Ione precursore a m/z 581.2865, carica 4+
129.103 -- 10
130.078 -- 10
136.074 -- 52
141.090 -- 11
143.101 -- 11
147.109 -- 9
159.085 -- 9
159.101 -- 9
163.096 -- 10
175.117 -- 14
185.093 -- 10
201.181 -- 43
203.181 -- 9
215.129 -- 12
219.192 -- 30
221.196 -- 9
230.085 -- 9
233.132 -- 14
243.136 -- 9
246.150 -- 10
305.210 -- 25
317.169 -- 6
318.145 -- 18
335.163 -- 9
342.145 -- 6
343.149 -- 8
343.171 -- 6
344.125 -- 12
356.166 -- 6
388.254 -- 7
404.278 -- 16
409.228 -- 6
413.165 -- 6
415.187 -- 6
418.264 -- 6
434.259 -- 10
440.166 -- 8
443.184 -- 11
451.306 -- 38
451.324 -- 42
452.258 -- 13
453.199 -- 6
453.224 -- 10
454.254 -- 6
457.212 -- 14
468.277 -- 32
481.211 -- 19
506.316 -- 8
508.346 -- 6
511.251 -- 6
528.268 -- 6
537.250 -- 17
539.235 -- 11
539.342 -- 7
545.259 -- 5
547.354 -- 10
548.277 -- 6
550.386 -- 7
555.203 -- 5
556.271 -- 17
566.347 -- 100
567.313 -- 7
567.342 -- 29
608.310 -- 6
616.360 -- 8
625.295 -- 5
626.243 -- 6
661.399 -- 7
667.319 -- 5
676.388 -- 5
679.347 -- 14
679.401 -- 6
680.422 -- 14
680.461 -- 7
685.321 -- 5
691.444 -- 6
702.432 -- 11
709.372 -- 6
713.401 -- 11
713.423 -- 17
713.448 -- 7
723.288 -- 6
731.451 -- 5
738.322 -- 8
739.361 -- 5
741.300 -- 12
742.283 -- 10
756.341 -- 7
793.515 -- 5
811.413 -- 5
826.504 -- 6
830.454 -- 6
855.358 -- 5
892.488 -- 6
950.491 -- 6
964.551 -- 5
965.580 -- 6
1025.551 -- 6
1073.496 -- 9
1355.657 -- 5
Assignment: INDNVEAPYGYMELFDK(itraq8), probability 99%
Mods: an iTRAQ 8-plex tag on K17; Elemental formula: C98[13C]7H156N23[15N]O33S; Intensity explained: 29%; Bond coverage: 9 of 16; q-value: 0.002
Annotation:
m/z 136.074: immonium Y
m/z 318.145: internal PYG
m/z 344.125: internal NDN
m/z 451.324: y_1
m/z 457.212: b_4
m/z 481.211: internal PYGY
m/z 539.235: b_5-NH3
m/z 556.271: b_5
m/z 566.347: y_2
m/z 667.319: b_6-H2O
m/z 685.321: b_6
m/z 713.423: y_3
m/z 741.300: internal PYGYME
m/z 756.341: b_7
m/z 826.504: y_4
m/z 1073.496: b_10

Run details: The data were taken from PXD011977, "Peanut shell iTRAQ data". Sampled organism(s): Arachis hypogaea. Experimental condition: run type: fraction series; material: shell; extract: high-pH reversed-phase peptide fraction; itraq channels: mixed treatment conditions. Protein digestion was performed with trypsin. Data were collected on TripleTOF 5600.